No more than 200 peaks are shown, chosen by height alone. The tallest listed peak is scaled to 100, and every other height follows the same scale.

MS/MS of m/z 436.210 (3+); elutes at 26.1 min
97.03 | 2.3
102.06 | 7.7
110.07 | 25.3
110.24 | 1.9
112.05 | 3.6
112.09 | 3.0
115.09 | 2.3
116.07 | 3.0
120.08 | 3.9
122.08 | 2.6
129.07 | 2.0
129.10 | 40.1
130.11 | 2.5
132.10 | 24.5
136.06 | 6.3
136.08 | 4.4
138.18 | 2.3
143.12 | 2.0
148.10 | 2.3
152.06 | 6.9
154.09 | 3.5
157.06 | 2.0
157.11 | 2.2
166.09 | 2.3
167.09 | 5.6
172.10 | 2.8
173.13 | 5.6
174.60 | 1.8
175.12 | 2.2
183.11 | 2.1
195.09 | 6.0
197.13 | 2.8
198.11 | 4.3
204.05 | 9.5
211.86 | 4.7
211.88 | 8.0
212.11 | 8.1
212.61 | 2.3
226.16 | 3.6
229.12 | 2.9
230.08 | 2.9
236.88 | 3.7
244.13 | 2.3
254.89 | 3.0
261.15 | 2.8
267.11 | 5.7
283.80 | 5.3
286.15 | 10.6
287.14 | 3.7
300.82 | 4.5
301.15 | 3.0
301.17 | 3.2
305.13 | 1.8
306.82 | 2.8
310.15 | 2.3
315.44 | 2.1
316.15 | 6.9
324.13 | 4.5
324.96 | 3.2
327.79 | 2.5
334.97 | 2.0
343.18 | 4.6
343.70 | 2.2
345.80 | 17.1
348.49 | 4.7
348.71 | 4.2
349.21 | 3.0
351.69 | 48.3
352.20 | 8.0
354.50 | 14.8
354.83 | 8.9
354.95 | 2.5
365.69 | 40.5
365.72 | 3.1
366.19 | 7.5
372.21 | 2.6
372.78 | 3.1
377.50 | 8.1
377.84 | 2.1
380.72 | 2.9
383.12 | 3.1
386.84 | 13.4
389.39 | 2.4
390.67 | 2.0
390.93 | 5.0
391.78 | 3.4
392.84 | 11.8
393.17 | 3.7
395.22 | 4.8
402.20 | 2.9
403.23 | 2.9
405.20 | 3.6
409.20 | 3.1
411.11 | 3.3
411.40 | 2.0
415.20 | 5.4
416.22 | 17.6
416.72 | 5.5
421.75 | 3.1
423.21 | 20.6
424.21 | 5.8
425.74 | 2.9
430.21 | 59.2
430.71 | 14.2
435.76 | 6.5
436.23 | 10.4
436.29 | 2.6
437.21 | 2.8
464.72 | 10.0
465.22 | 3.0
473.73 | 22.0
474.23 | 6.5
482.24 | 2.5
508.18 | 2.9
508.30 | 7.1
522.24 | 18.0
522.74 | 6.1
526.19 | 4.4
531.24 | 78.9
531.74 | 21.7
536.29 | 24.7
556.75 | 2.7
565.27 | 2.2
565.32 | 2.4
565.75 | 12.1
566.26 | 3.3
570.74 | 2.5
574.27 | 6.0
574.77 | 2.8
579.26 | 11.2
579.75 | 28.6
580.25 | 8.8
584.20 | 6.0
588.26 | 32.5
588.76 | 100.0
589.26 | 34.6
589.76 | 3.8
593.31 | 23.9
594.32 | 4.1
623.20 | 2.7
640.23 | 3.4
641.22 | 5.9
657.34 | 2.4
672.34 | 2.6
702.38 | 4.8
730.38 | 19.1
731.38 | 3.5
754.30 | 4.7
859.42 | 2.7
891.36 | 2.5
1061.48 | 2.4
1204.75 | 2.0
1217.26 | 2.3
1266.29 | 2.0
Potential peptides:
  REHLGHESDNL [99%]
Modifications: none
Intensity explained: 48%
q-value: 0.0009
Protein match: Anamorsin (CIAPIN1, Q6FI81)
Position in protein: 144-154
Organism: Homo sapiens
Order not shown by the fragments: R1-E2
Peak identities: y1 = 132.10, b2 = 286.15, b3 = 423.21, b3(2+) = 212.11, b4 = 536.29, b5 = 593.31, b6 = 730.38, b6(2+) = 365.69, b7 = 859.42, b7(2+) = 430.21, b8(2+) = 473.73, b9 = 1061.48, b9(2+) = 531.24, b10(2+) = 588.26, y2-NH3 = 229.12, y7-NH3 = 754.30, b3-H2O = 405.20, b8-H2O(2+) = 464.72, b9-H2O(2+) = 522.24, b10-H2O(2+) = 579.26, b10-NH3(2+) = 579.75, a3 = 395.22, a4 = 508.30, a5 = 565.32, a6 = 702.38, int(GH-CO) = 167.09, int(GH) = 195.09, int(DN) = 230.08, int(EH) = 267.11, int(GHE) = 324.13, int(EHLG) = 437.21, imm(E) = 102.06, imm(H) = 110.07, imm(R-NH3) = 112.09, b3(2+)+i = 212.61, b6(2+)+i = 366.19, b3+i = 424.21, b7(2+)+i = 430.71, b8-H2O(2+)+i = 465.22, b8(2+)+i = 474.23, b9-H2O(2+)+i = 522.74, b9(2+)+i = 531.74, b10-NH3(2+)+i = 580.25, b5+i = 594.32, b6+i = 731.38

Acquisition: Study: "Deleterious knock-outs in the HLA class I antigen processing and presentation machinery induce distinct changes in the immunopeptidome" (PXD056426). The sample was taken from Homo sapiens. The sample: strain: HAP1; material: cultured cells; extract: HLA class I immunopeptides (W6/32 immunoprecipitation). Undigested sample; no protease applied. Instrument: Q Exactive HF, HCD.